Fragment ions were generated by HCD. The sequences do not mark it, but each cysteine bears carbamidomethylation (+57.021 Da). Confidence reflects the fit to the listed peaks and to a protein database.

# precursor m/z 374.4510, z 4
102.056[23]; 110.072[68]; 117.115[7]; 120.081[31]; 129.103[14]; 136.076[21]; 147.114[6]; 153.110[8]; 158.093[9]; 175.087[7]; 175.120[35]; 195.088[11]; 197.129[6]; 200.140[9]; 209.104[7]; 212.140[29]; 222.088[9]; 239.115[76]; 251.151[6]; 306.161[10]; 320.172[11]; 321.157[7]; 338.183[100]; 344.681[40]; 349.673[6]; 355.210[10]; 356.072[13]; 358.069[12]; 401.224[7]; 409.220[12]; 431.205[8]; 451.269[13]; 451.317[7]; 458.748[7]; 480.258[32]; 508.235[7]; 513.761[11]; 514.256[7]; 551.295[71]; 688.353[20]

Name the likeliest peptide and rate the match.
THVIENLHAAAYR
Match probability: 99%

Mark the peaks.
338.183 is b3, 239.115 is b2, 551.295 is y5, 110.072 is imm. H, 344.681 is y6^2, 175.120 is y1, 480.258 is y4, 102.056 is imm. E, 136.076 is imm. Y, 688.353 is y6, 451.269 is b4, 409.220 is y3, 320.172 is b3-H2O, 513.761 is y9-H2O^2, 158.093 is y1-NH3, 321.157 is y2-NH3, 514.256 is y9-NH3^2, 209.104 is int(HA), 401.224 is y7^2, 251.151 is int(LH)

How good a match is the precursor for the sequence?
Calculated m/z 374.4508 implies an error of +0.7 ppm.

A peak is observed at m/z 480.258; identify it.
That peak, m/z 480.258, is y4: the last 4 residues (AAYR), charge 1+.

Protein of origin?
Cytochrome b-c1 complex subunit 2, mitochondrial (UQCRC2, P22695), residues 171 to 183.